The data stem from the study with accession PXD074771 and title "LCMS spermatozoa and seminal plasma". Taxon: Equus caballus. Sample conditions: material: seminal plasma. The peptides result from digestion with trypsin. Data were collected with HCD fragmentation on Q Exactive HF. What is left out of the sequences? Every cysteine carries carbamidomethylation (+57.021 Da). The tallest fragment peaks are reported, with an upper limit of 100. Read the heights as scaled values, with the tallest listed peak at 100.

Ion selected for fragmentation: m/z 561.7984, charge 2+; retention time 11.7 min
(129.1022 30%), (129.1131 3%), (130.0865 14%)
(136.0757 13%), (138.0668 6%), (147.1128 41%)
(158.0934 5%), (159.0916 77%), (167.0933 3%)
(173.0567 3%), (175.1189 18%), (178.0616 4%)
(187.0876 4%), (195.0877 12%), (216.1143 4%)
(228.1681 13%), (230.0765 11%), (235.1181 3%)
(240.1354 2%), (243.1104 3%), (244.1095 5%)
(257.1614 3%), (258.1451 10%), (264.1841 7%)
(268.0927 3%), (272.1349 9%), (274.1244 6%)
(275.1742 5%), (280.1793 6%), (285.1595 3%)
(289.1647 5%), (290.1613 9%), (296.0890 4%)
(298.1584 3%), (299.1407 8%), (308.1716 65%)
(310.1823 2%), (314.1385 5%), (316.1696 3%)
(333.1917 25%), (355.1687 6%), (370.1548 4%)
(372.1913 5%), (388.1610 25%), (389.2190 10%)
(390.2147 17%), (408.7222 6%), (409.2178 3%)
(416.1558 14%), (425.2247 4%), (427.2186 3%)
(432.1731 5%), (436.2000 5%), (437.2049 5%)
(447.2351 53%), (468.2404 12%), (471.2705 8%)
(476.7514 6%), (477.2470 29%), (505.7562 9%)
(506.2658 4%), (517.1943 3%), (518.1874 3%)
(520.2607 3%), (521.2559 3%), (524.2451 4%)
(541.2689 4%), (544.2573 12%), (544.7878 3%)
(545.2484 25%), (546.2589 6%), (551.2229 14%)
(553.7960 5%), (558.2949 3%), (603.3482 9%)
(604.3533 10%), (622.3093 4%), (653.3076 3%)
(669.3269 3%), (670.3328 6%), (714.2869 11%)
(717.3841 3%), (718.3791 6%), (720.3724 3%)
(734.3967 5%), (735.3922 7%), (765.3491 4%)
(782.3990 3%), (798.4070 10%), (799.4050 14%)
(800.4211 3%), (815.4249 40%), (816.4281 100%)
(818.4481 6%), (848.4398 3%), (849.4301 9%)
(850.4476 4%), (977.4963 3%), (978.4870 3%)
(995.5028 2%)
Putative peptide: LGHPDTLNQK
Confidence in the match: 0.99
Also possible: none
Molecular formula: C48H79N15O16
Theoretical neutral mass: 1121.5829 Da
Precursor error: -0.6 ppm
Bonds covered: 7 of 9
Peak annotations: 147.1128 = y1+; 275.1742 = y2+; 389.2190 = y3+; 603.3482 = y5+; 718.3791 = y6+; 815.4249 = y7+; 476.7514 = y8++; 308.1716 = b3+; 520.2607 = b5+; 734.3967 = b7+; 848.4398 = b8+; 129.1022 = y1-H2O+; 130.0865 = y1-NH3+; 257.1614 = y2-H2O+; 258.1451 = y2-NH3+; 372.1913 = y3-NH3+; 798.4070 = y7-NH3+; 468.2404 = y8-NH3++; 290.1613 = b3-H2O+; 280.1793 = a3+; 314.1385 = internal PDT; 541.2689 = internal PDTLN; 669.3269 = internal PDTLNQ